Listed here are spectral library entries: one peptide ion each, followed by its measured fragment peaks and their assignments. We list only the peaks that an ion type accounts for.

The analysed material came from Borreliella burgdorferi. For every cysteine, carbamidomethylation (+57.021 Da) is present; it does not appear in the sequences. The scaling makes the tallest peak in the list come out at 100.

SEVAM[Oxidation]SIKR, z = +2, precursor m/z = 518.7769
84.081 : 8.1 imm. K-17
86.097 : 4.9 imm. L/I
102.055 : 2.0 imm. E
143.118 : 5.1 int. VA-28
171.113 : 2.9 int. VA
175.119 : 18.9 y1
189.087 : 54.2 a2
199.071 : 2.6 b2-18
201.124 : 3.2 int. SI
217.082 : 100.0 b2
219.080 : 2.1 int. AM[Oxidation]
242.186 : 1.5 int. IK
288.156 : 2.6 a3
293.687 : 3.5 y5-64^2
298.140 : 1.8 b3-18
303.215 : 6.6 y2
316.151 : 23.8 b3
325.687 : 6.8 y5^2
329.207 : 8.0 y6-64^2
361.206 : 25.0 y6^2
369.178 : 2.2 b4-18
378.741 : 16.3 y7-64^2
387.188 : 8.9 b4
401.734 : 1.9 y7-18^2
410.740 : 40.7 y7^2
416.298 : 4.2 y3
443.262 : 2.2 y8-64^2
466.256 : 3.9 y8-18^2
475.261 : 7.4 y8^2
485.320 : 2.5 y4-18
486.305 : 1.8 y4-17
486.778 : 35.2 precursor-64^2
503.331 : 29.1 y4
509.773 : 5.8 precursor-18^2
586.367 : 23.8 y5-64
650.366 : 32.1 y5
657.405 : 61.3 y6-64
703.398 : 1.5 y6-18
704.380 : 2.5 y6-17
721.403 : 81.5 y6
756.473 : 38.4 y7-64
802.456 : 1.9 y7-18
803.451 : 2.3 y7-17
820.471 : 47.4 y7
Certainty: 0.99

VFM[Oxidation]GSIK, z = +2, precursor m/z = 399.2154
72.081 : 99.3 imm. V
84.081 : 56.2 imm. K-17
86.097 : 100.0 imm. L/I
101.108 : 2.8 imm. K
120.081 : 59.7 imm. F
129.103 : 68.6 y1-18
130.087 : 29.0 y1-17
147.113 : 38.2 y1
219.150 : 30.7 a2
240.135 : 7.8 int. GSI-18
242.187 : 4.6 y2-18
247.145 : 5.3 b2
258.146 : 11.7 int. GSI
260.197 : 13.6 y2
274.086 : 4.6 int. M[Oxidation]GS-18
292.097 : 5.8 int. M[Oxidation]GS
317.683 : 5.1 y6-64^2
347.229 : 4.2 y3
349.682 : 6.0 y6^2
386.241 : 13.4 y4-18
404.252 : 19.6 y4
439.166 : 4.3 int. FM[Oxidation]GS
487.289 : 28.7 y5-64
551.288 : 27.4 y5
634.358 : 40.5 y6-64
698.356 : 23.7 y6
Certainty: 0.99

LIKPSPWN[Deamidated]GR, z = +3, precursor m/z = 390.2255
84.082 : 51.2 imm. K-17
86.098 : 100.0 imm. L/I
158.094 : 5.5 y1-17
159.093 : 18.9 imm. W
175.121 : 16.5 y1
199.182 : 33.2 a2
232.143 : 78.3 y2
284.143 : 3.9 int. PW
313.189 : 4.3 int. KPS
330.142 : 4.2 y3-17
347.171 : 44.2 y3
533.248 : 21.3 y4
630.304 : 6.8 y5
717.324 : 4.7 y6
814.385 : 12.9 y7
815.375 : 3.7 y7 13C
Certainty: 0.99